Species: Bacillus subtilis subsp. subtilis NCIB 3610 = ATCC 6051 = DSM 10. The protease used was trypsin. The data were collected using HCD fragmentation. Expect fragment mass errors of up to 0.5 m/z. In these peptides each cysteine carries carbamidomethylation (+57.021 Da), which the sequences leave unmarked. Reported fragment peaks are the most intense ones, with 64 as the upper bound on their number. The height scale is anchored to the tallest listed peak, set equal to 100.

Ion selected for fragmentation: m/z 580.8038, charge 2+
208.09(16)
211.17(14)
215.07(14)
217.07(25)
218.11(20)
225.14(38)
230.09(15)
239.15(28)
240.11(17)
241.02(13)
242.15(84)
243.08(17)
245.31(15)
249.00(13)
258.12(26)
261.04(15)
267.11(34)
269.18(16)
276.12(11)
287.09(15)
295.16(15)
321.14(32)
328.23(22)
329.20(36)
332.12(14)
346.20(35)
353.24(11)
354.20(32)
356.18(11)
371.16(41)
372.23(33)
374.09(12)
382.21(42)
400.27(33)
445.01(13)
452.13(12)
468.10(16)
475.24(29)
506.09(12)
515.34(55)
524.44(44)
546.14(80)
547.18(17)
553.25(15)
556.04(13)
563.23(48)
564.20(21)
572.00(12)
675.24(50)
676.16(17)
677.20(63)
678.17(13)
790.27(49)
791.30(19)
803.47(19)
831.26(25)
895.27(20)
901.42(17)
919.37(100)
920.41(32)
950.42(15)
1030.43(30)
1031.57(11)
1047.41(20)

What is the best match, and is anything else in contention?
IQELMAEQAK
ID confidence: high, 99%
Not ruled out: n/a

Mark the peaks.
218.11 [y2], 225.14 [b2-17], 242.15 [b2], 328.23 [y3-18], 346.20 [y3], 354.20 [b3-17], 371.16 [b3], 475.24 [y4], 524.44 [y9^2+], 546.14 [y5], 547.18 [y5 isotope], 572.00 [p-18^2+], 677.20 [y6], 678.17 [y6 isotope], 790.27 [y7], 791.30 [y7 isotope], 901.42 [y8-18], 919.37 [y8], 920.41 [y8 isotope], 1047.41 [y9]